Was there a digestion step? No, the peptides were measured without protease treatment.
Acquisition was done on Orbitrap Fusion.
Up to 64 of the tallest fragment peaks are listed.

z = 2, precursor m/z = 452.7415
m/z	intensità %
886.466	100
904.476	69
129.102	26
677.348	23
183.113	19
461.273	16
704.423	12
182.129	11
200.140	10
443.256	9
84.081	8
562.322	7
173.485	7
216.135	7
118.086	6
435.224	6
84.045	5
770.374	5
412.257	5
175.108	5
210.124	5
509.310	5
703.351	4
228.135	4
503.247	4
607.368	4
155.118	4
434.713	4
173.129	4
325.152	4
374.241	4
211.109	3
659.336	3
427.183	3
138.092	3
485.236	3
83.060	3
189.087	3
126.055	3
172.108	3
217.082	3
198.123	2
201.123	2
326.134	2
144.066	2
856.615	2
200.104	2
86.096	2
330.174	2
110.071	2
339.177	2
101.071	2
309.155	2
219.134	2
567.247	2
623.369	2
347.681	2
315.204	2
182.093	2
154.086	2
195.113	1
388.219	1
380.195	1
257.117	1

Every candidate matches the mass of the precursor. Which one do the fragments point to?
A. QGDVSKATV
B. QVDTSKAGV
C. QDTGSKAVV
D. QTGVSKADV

Answer B: QVDTSKAGV. A count of matched b and y ions gives 2 for A, 10 for B, 1 for C and 1 for D.

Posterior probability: 99%
Explained peaks: 118.086 = y1 | 175.108 = y2 | 374.241 = y4 | 461.273 = y5 | 562.322 = y6 | 677.348 = y7 | 339.177 = y7(2+) | 228.135 = b2 | 659.336 = b6 | 330.174 = b6(2+) | 380.195 = y8-17(2+) | 210.124 = b2-18 | 211.109 = b2-17 | 325.152 = b3-18 | 326.134 = b3-17 | 427.183 = b4-17 | 770.374 = b8-17 | 101.071 = a1 | 200.140 = a2 | 904.476 = precursor | 388.219 = internal-TSKA | 84.045 = imm Q-17 | 84.081 = imm K-17